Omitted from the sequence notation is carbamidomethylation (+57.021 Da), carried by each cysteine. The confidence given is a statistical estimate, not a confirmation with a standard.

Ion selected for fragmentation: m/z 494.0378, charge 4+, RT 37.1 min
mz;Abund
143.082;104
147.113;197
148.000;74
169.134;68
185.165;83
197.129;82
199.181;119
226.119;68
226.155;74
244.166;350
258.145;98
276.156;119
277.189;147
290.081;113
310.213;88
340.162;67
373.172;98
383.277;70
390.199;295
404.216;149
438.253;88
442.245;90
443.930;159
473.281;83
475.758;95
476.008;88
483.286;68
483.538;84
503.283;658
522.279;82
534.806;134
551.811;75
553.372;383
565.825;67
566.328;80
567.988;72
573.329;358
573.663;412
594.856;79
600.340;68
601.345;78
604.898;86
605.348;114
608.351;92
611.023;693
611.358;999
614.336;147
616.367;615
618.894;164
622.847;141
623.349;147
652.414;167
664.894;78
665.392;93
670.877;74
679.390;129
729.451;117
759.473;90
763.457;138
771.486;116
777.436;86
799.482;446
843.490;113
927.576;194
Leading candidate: [+43.0058]-VLHRDLKPQNLLINEK 0.50
Precursor neutral mass: 1972.122 Da
Identified fragments:
b1: 143.082
y1: 147.113
y2-H2O: 258.145
y2: 276.156
int PQN: 340.162
y3-NH3: 373.172
y3: 390.199
y4: 503.283
int LHRD: 522.279
y9++: 534.806
b9++: 565.825
int PQNLL: 566.328
y14+++: 573.329
y14+++ isotope: 573.663
y15+++: 611.023
y15+++ isotope: 611.358
b10-NH3++: 614.336
y5: 616.367
b10++: 622.847
b10++ isotope: 623.349
b11-NH3++: 670.877
b11++: 679.390
y6: 729.451
b6: 777.436
y7: 843.490

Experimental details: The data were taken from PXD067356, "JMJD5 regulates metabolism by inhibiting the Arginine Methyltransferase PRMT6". Species in the dataset: Homo sapiens and Mus musculus. Sample conditions: genotype: JMJD5 wild type. Proteins were digested with trypsin. Spectra were recorded on Orbitrap Fusion Lumos using HCD fragmentation.